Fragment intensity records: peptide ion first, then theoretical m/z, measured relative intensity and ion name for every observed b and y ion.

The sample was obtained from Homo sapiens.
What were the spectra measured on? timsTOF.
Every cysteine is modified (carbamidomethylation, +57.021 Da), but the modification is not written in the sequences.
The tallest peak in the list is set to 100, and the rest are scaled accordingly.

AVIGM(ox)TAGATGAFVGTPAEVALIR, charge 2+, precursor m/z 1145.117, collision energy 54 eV
#1 <341.218, 51> "b4"
#2 <401.287, 26> "y3"
#3 <472.324, 50> "y4"
#4 <488.254, 55> "b5"
#5 <571.393, 100> "y5"
#6 <589.301, 27> "b6"
#7 <660.339, 29> "b7"
#8 <868.525, 32> "y8"
#9 <889.445, 25> "b10"
#10 <946.466, 28> "b11"
#11 <969.573, 37> "y9"
#12 <1017.503, 38> "b12"
#13 <1026.594, 26> "y10"
#14 <1125.663, 33> "y11"
#15 <1164.572, 37> "b13"
#16 <1272.731, 12> "y12"
#17 <1343.768, 20> "y13"
#18 <1629.896, 8> "y17"

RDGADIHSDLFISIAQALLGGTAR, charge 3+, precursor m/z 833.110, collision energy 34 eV
#1 <461.247, 70> "y5"
#2 <484.215, 11> "b9^2"
#3 <515.221, 85> "b5"
#4 <540.757, 38> "b10^2"
#5 <574.331, 46> "y6"
#6 <614.291, 76> "b11^2"
#7 <670.833, 63> "b12^2"
#8 <687.415, 51> "y7"
#9 <714.349, 96> "b13^2"
#10 <758.452, 65> "y8"
#11 <765.364, 76> "b7"
#12 <770.891, 100> "b14^2"
#13 <870.439, 82> "b16^2"
#14 <886.510, 48> "y9"
#15 <957.548, 33> "y10"
#16 <1019.042, 82> "b19^2"
#17 <1047.553, 69> "b20^2"
#18 <1085.087, 22> "y21^2"
#19 <1157.664, 75> "y12"

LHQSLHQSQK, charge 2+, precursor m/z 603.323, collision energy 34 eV
#1 <251.150, 71> "b2"
#2 <362.203, 79> "y3"
#3 <379.209, 66> "b3"
#4 <466.241, 100> "b4"
#5 <490.262, 39> "y4"
#6 <627.321, 90> "y5"
#7 <716.384, 56> "b6"
#8 <740.405, 76> "y6"
#9 <827.437, 66> "y7"
#10 <844.442, 26> "b7"
#11 <931.474, 66> "b8"
#12 <955.496, 51> "y8"
#13 <1059.533, 61> "b9"

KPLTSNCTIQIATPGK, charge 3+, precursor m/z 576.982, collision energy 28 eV
#1 <301.187, 100> "y3"
#2 <339.239, 35> "b3"
#3 <402.235, 55> "y4"
#4 <414.253, 26> "y8^2"
#5 <440.287, 17> "b4"
#6 <451.724, 48> "b8^2"
#7 <473.272, 66> "y5"
#8 <527.319, 17> "b5"
#9 <572.295, 98> "b10^2"
#10 <586.356, 90> "y6"
#11 <628.837, 58> "b11^2"
#12 <641.362, 37> "b6"
#13 <714.414, 66> "y7"
#14 <801.392, 32> "b7"
#15 <827.499, 72> "y8"
#16 <902.440, 19> "b8"
#17 <928.546, 93> "y9"
#18 <1015.524, 31> "b9"
#19 <1143.583, 68> "b10"

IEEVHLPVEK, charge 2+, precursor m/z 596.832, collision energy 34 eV
#1 <243.134, 73> "b2"
#2 <372.177, 36> "b3"
#3 <471.245, 61> "b4"
#4 <472.277, 63> "y4"
#5 <585.361, 56> "y5"
#6 <608.304, 72> "b5"
#7 <721.388, 63> "b6"
#8 <722.420, 34> "y6"
#9 <818.441, 54> "b7"
#10 <821.488, 24> "y7"
#11 <917.509, 63> "b8"
#12 <950.531, 49> "y8"
#13 <1046.552, 100> "b9"
#14 <1079.573, 10> "y9"

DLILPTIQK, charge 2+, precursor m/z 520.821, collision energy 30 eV
#1 <229.118, 66> "b2"
#2 <275.171, 27> "y2"
#3 <342.202, 50> "b3"
#4 <388.255, 36> "y3"
#5 <489.303, 49> "y4"
#6 <586.356, 100> "y5"
#7 <699.440, 84> "y6"
#8 <812.524, 24> "y7"

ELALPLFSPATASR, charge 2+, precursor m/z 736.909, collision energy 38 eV
#1 <314.171, 100> "b3"
#2 <427.255, 27> "b4"
#3 <524.308, 55> "b5"
#4 <602.326, 38> "y6"
#5 <637.392, 55> "b6"
#6 <689.358, 49> "y7"
#7 <836.426, 67> "y8"
#8 <949.510, 88> "y9"
#9 <1046.563, 47> "y10"
#10 <1159.647, 10> "y11"

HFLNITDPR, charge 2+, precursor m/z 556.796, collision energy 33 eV
#1 <272.172, 79> "y2"
#2 <398.219, 52> "b3"
#3 <488.246, 23> "y4"
#4 <512.262, 31> "b4"
#5 <625.346, 60> "b5"
#6 <715.373, 24> "y6"
#7 <828.457, 100> "y7"
#8 <841.420, 86> "b7"
#9 <938.473, 14> "b8"
#10 <975.526, 46> "y8"

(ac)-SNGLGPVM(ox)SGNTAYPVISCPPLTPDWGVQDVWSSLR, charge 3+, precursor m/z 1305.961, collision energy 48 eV
#1 <462.267, 88> "y4"
#2 <648.346, 42> "y5"
#3 <747.415, 63> "y6"
#4 <772.878, 100> "y13^2"
#5 <823.402, 97> "y14^2"
#6 <862.442, 73> "y7"
#7 <976.997, 43> "y17^2"
#8 <1057.012, 70> "y18^2"
#9 <1146.590, 59> "y10"
#10 <1157.070, 10> "y20^2"
#11 <1255.131, 77> "y22^2"

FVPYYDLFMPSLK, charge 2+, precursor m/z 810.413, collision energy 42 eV
#1 <247.144, 16> "b2"
#2 <260.197, 12> "y2"
#3 <344.197, 18> "b3"
#4 <347.229, 24> "y3"
#5 <444.282, 100> "y4"
#6 <507.260, 13> "b4"
#7 <575.322, 92> "y5"
#8 <670.324, 15> "b5"
#9 <722.391, 56> "y6"
#10 <785.350, 16> "b6"
#11 <835.475, 39> "y7"
#12 <898.435, 6> "b7"
#13 <950.502, 94> "y8"
#14 <1045.503, 2> "b8"
#15 <1113.565, 45> "y9"
#16 <1176.543, 6> "b9"
#17 <1276.628, 18> "y10"
#18 <1373.681, 27> "y11"

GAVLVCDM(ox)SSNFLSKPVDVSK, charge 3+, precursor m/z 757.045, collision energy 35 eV
#1 <228.134, 83> "b3"
#2 <333.213, 52> "y3"
#3 <341.218, 76> "b4"
#4 <440.287, 33> "b5"
#5 <644.361, 84> "y6"
#6 <704.378, 94> "y13^2"
#7 <715.344, 96> "b7"
#8 <777.895, 86> "y14^2"
#9 <859.488, 56> "y8"
#10 <915.424, 100> "y16^2"
#11 <964.958, 84> "y17^2"
#12 <1021.500, 73> "y18^2"

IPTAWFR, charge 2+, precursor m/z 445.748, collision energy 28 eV
#1 <322.187, 32> "y2"
#2 <508.267, 23> "y3"
#3 <579.304, 66> "y4"
#4 <680.352, 100> "y5"
#5 <777.404, 27> "y6"